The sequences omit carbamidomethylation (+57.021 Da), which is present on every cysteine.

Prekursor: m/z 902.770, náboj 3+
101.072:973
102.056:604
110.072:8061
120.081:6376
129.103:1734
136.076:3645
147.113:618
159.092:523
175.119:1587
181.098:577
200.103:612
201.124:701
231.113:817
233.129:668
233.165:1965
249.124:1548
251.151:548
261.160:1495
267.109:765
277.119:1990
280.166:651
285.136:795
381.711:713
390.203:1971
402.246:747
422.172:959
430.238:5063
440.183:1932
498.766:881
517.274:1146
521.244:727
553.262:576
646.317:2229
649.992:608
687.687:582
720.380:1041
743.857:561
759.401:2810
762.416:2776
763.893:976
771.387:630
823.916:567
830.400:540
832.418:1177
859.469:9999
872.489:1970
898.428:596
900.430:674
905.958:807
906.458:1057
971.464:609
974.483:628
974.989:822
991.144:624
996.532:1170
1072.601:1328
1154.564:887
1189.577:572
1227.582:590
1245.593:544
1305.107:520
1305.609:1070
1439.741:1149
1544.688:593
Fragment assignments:
mz,ion
175.119,y1
762.416,y6
381.711,y6++
859.469,y7
430.238,y7++
996.532,y8
498.766,y8++
1439.741,y12
720.380,y12++
763.893,y13++
832.418,y14++
905.958,y15++
974.483,y16++
1189.577,y20++
200.103,b2
823.916,y14-NH3++
233.165,FI-CO internal
249.124,EF-CO internal
251.151,IH internal
261.160,FI internal
277.119,EF internal
285.136,HF internal
390.203,EFI internal
101.072,immonium Q
102.056,immonium E
110.072,immonium H
120.081,immonium F
906.458,y15++ iso1
974.989,y16++ iso1
Peptide: AQQAMDIHFHSPAFQHPPTEFIR via the M+1 peak
Match confidence: possible, 45%
Alternative assignments: AQQ(+0.98)AMDIHFHSPAFQHPPTEFIR [possible, 40%]; something else [unlikely, 15%]
From protein: Clusterin (CLU, P10909)
Protein's organism: Homo sapiens
Observed mass: 2705.288 Da (M+1 peak)

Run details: The origin of the sample is Homo sapiens. Experimental condition: material: blood plasma; clinical group: obesity; extract: undepleted plasma digest. The peptide ions were fragmented by HCD.